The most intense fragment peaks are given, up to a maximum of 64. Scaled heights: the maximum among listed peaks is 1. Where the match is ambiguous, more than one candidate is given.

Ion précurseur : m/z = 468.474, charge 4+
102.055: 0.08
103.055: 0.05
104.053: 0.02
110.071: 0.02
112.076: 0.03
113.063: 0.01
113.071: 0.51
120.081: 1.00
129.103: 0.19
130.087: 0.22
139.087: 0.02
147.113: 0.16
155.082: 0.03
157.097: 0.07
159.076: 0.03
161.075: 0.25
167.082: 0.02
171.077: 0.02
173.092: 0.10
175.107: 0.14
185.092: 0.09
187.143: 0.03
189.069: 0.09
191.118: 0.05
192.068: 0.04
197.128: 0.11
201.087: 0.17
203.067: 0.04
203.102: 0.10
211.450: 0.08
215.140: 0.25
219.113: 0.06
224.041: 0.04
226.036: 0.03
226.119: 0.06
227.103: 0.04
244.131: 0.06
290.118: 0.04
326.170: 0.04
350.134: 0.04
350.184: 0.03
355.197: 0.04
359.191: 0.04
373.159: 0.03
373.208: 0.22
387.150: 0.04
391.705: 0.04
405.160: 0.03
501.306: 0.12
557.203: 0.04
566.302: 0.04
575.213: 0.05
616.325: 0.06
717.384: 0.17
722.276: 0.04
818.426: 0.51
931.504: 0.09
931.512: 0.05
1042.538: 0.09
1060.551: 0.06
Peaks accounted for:
imm(F)	120.081
y7	818.426
int(IT)	215.140
a2	161.075
y3	373.208
y1-NH3	130.087
y1-H2O	129.103
int(AE)	201.087
y6	717.384
y1	147.113
int(TT-CO)	175.107
y4	501.306
int(IT-H2O)	197.128
int(AE-CO)	173.092
int(TT)	203.102
int(TT-H2O)	185.092
b2	189.069
y9-H2O	1042.538
imm(E)	102.055
int(FA)	219.113
y5	616.325
y9	1060.551
int(DK)	244.131
int(FA-CO)	191.118
b6-H2O	575.213
y8	931.512
y3-H2O	355.197
y10++	566.302
b7-H2O	722.276
int(SD)	203.067
y6++	359.191
int(SDF)	350.134
b3	290.118
int(PE)	227.103
int(IT-CO)	187.143
b4-H2O	373.159
y6-H2O++	350.184
int(TTSD)	405.160
imm(M)	104.053
Candidates: {"GMTTSDFAEITTDKPEK": 0.99}
Modifications: none
Formula: C79H127N19O31S
Calculated monoisotopic mass: 1869.8666 Da
Cleavages seen: 11 of 16
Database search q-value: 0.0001
Order taken from the database: G1-M2, T4-F7, P15-E16

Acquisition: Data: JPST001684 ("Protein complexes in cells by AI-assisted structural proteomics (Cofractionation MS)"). Derived from Bacillus subtilis subsp. subtilis str. 168. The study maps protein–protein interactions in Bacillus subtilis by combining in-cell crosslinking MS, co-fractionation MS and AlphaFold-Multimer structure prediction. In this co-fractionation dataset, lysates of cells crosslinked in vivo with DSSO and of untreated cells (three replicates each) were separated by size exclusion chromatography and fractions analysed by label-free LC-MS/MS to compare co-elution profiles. Conditions of this sample: strain: 168. Proteolytic enzyme: trypsin. Measured on Q Exactive.